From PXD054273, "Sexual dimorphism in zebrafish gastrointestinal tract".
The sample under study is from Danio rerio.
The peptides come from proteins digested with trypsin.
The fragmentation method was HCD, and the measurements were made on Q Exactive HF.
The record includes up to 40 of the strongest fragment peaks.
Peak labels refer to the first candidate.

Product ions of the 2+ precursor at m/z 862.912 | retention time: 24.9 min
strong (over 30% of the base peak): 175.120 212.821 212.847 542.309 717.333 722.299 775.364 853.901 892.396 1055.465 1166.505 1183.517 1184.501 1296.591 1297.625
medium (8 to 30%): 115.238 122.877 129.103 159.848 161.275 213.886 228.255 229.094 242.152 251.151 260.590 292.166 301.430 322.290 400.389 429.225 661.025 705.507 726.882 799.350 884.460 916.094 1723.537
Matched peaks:
m/z 175.120: y1 +R
m/z 892.396: y8
m/z 1055.465: y9 +Y
m/z 1183.517: y10 +Q
m/z 1296.591: y11 +L
m/z 717.333: y12²⁺ +H
m/z 292.166: b2 +KY
m/z 429.225: b3 +H
m/z 542.309: b4 +L
m/z 853.901: parent-H2O²⁺
m/z 242.152: internal LQ
m/z 251.151: internal HL
Possible identities:
#1 KYHLQYGIGTC[Carbamidomethyl]NDR - almost certain
PTMs: carbamidomethylation on C11; Monoisotopic mass: 1723.8100 Da; Cleavages seen: 6 of 13; Species: Danio rerio; Measured neutral mass: 1723.809 Da